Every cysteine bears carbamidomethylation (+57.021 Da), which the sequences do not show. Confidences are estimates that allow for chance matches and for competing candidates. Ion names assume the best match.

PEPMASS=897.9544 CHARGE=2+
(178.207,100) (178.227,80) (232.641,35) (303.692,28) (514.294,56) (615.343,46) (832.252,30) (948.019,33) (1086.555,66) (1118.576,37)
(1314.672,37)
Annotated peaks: {"y4": 514.294, "y5 +T": 615.343, "y8 +DNK(+114.04)": 1086.555, "y10 +DI": 1314.672}
Shortlist: {"FGIYDIDNK(+114.04)TPELR": "90%"}
Molecular formula: C80H123N21O26
Theoretical neutral mass: 1793.8948 Da
Matched intensity: 37%
Cleavages seen: 4 of 13
Observed mass: 1793.894 Da
Residues the ladder does not order: F1-Y4, D5-I6, D7-K9, P11-R14

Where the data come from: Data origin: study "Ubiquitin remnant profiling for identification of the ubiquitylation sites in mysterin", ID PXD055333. The specimen is from Homo sapiens. Sample conditions: strain: HEK293T; material: cells; genotype: mysterin RING finger mutant (H4014N) overexpression; extract: K-ε-GG ubiquitin remnant peptide enrichment. Digestion of the proteins employed trypsin. Fragmentation by HCD; spectra measured on Orbitrap Fusion Lumos.